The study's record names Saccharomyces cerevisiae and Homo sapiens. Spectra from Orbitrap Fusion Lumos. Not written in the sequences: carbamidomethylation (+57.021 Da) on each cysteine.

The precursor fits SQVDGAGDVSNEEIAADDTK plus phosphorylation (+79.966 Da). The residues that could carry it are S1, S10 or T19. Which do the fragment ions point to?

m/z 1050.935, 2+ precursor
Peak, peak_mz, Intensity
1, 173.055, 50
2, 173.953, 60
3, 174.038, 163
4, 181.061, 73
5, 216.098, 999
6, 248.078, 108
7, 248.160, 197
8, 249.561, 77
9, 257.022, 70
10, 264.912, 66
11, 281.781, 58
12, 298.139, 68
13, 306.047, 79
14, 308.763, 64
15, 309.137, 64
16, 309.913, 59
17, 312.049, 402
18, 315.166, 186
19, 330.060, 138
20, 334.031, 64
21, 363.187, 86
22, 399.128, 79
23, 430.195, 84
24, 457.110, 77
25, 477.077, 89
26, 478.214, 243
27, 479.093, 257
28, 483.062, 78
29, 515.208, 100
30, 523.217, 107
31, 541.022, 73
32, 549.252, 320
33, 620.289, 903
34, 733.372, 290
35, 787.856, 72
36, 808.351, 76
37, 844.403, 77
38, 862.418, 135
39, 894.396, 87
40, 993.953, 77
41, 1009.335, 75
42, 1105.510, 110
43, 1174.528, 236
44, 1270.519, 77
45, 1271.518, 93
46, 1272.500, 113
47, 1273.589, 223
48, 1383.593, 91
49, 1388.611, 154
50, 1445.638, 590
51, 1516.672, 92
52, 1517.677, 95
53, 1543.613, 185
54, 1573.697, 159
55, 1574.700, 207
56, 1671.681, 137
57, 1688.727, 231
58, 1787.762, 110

Checked against b2 at 216.098, b3 at 315.166 and y14 at 1543.613: S10 fits, no fit for S1. Evidence: y5 at 549.252, y6 at 620.289 and y7 at 733.372. Fits S10. Does not fit T19. The site turns out to be S10: SQVDGAGDVS(+79.97)NEEIAADDTK.

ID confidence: high, 99%
Ions assigned: 248.160 (y2), 363.187 (y3), 478.214 (y4), 549.252 (y5), 620.289 (y6), 733.372 (y7), 862.418 (y8), 1105.510 (y10), 1272.500 (y11), 1543.613 (y14), 1671.681 (y16), 216.098 (b2), 315.166 (b3), 430.195 (b4), 844.403 (y8-H2O), 1174.528 (y11-H3PO4), 1273.589 (y12-H3PO4), 1388.611 (y13-H3PO4), 1445.638 (y14-H3PO4), 1516.672 (y15-H3PO4), 1573.697 (y16-H3PO4), 1688.727 (y17-H3PO4), 894.396 (y18-H3PO4 2+), 298.139 (b3-NH3), 1270.519 (b13-H3PO4), 1383.593 (b14-H3PO4), 173.055 (internal DG), 1271.518 (b13-H3PO4 isotope), 1517.677 (y15-H3PO4 isotope), 1574.700 (y16-H3PO4 isotope)